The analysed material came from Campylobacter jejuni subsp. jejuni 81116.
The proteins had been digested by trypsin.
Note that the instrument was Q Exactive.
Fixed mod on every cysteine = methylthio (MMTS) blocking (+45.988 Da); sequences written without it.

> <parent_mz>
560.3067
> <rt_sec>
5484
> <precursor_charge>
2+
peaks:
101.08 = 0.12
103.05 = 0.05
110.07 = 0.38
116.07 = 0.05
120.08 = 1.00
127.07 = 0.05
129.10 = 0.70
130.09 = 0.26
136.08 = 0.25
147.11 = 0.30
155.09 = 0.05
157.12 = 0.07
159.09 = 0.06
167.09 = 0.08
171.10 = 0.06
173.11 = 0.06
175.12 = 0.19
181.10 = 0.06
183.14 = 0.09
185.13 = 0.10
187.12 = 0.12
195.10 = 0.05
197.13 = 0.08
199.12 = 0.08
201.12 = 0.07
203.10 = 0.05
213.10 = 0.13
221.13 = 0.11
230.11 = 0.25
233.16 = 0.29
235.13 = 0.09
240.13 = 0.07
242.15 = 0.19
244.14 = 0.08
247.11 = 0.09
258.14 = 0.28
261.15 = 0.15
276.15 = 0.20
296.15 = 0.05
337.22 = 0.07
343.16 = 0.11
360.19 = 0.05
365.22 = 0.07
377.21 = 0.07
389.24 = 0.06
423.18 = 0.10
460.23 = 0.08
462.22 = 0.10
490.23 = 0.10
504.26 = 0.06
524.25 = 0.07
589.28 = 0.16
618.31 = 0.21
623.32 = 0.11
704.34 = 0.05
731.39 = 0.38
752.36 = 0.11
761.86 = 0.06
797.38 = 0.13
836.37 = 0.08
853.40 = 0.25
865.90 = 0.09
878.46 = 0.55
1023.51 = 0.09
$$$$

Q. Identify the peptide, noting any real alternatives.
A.
1. GAIFLNDIEK: 99%

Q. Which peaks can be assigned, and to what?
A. 120.08 = F immonium, 130.09 = y1-NH3, 147.11 = y1, 242.15 = b3, 258.14 = y2-H2O, 276.15 = y2, 343.16 = LND internal, 389.24 = y3, 490.23 = FLND internal, 504.26 = y4, 618.31 = y5, 731.39 = y6, 878.46 = y7

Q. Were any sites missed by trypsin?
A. None.

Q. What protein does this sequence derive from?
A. ATP-binding protein (FZL57_00490, A0A5Y9BT66), residues 118 to 127; number of other genes with the same peptide: 21.

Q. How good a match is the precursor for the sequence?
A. Calculated m/z 560.3059 implies an error of +1.5 ppm.

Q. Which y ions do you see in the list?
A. y1, y2, y3, y4, y5, y6 and y7.